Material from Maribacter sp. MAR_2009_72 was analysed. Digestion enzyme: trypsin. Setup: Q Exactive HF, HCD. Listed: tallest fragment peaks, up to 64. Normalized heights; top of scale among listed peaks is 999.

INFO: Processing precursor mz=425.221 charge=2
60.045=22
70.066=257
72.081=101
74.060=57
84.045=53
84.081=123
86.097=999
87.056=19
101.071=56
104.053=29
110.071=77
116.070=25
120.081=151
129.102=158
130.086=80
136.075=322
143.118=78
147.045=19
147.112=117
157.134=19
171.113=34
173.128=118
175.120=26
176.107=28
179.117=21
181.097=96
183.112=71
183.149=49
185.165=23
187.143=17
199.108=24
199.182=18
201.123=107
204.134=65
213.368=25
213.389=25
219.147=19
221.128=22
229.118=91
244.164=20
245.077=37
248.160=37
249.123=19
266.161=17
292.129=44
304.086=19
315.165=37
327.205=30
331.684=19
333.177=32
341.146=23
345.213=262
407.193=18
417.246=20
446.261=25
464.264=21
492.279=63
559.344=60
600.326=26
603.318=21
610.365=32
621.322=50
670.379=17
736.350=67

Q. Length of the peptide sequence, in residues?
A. Number of residues: 7.

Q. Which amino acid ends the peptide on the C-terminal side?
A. K = lysine.

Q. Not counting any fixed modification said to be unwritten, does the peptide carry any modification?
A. No, none to report.

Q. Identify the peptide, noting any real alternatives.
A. LDEFPTK [0.99]

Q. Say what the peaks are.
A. [(86.097, "immonium L/I"), (345.213, "y3"), (70.066, "immonium P"), (129.102, "y1-H2O"), (120.081, "immonium F"), (84.081, "immonium K-NH3"), (147.112, "y1"), (201.123, "a2"), (181.097, "PT-H2O internal"), (229.118, "b2"), (130.086, "y1-NH3"), (736.350, "y6"), (492.279, "y4"), (74.060, "immonium T"), (84.045, "immonium E-H2O"), (621.322, "y5"), (248.160, "y2"), (245.077, "DE internal"), (171.113, "PT-CO internal"), (327.205, "y3-H2O"), (199.108, "PT internal"), (603.318, "y5-H2O")]